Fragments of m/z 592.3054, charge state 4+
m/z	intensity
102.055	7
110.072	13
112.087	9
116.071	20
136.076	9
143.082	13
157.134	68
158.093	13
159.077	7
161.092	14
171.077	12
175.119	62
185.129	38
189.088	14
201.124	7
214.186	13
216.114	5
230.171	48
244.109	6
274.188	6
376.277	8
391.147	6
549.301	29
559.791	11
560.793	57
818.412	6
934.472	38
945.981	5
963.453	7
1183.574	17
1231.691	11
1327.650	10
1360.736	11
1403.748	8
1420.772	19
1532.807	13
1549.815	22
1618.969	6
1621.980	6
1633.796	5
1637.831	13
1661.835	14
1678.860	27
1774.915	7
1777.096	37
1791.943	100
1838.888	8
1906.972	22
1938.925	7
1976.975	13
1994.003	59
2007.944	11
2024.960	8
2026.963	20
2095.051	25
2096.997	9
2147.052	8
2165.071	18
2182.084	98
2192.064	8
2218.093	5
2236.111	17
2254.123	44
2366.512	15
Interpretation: LASTSDIEEK[TMT6plex]ENRDSSSLR
Match probability: 99%
Chemical formula: C93[13C]4H165N28[15N]O39
Precursor mass error: +0.0 ppm
Intensity explained: 64%
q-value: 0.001
Protein match: Protein phosphatase 1 regulatory subunit 12A (PPP1R12A, O14974)
Location: 505-523
Interpreted peaks:
- 102.055: imm(E)
- 112.087: imm(R-NH3)
- 157.134: a2
- 158.093: y1-NH3
- 159.077: internal AS
- 161.092: internal ST-CO
- 171.077: internal ST-H2O
- 175.119: y1
- 185.129: b2
- 189.088: internal ST
- 201.124: internal SL
- 230.171: tag ion
- 391.147: internal STSD
- 549.301: y5
- 934.472: y8
- 1403.748: y10-NH3
- 1420.772: y10
- 1549.815: y11
- 1661.835: y12-NH3
- 1678.860: y12
- 1774.915: y13-NH3
- 1791.943: y13
- 1906.972: y14
- 1976.975: y15-NH3
- 1994.003: y15
- 2095.051: y16
- 2165.071: y17-NH3
- 2182.084: y17
- 2236.111: y18-NH3

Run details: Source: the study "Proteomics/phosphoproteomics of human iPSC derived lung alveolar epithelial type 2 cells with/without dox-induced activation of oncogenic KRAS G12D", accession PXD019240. Organism of origin: Homo sapiens. Protein cleavage by trypsin. Recorded on Q Exactive HF-X. Fragments with a clear isotope pattern were recalculated as singly charged ions.